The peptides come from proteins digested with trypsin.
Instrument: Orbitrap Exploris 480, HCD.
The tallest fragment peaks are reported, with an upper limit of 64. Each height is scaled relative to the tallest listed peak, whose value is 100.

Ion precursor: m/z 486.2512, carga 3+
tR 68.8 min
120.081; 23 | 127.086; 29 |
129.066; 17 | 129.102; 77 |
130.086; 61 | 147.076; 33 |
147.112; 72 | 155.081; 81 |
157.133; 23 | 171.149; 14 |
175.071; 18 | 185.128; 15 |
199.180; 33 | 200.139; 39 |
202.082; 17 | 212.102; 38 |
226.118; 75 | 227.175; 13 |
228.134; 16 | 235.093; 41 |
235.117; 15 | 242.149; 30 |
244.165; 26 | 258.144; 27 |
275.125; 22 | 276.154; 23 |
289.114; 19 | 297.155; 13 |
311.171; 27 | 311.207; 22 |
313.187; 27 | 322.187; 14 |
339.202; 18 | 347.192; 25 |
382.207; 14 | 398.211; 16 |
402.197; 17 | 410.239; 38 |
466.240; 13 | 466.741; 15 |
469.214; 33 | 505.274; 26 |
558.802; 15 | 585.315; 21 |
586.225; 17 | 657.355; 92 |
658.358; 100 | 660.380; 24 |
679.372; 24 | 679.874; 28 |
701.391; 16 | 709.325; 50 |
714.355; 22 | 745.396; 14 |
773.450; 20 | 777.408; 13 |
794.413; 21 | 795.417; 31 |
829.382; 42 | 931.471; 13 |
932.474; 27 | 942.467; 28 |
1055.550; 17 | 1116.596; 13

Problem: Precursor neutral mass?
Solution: Taking the proton mass 1.00728 off the m/z and then multiplying by 3 gives 1455.732 Da.

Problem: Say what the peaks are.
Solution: y1 +K 147.112 | y2 +P 244.165 | y5 +GFH 585.315 | y6 +E 714.355 | y7 +D 829.382 | y8 +L 942.467 | y9 +L 1055.550 | b2 +SS 175.071 | b3 +N 289.114 | b4 +I 402.197 | y1-H2O 129.102 | y1-NH3 130.086 | a2 147.076 | immonium F 120.081

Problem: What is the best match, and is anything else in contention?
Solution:
#1 SSNILLDEGFHPK, 99%

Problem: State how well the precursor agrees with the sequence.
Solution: The error is -2.8 ppm, given a calculated m/z of 486.2525.

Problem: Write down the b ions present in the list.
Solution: b2, b3 and b4.

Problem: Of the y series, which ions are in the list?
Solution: y1, y2, y5, y6, y7, y8 and y9.

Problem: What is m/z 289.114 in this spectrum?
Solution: m/z 289.114 represents b3, namely the first 3 residues (SSN), charge 1+.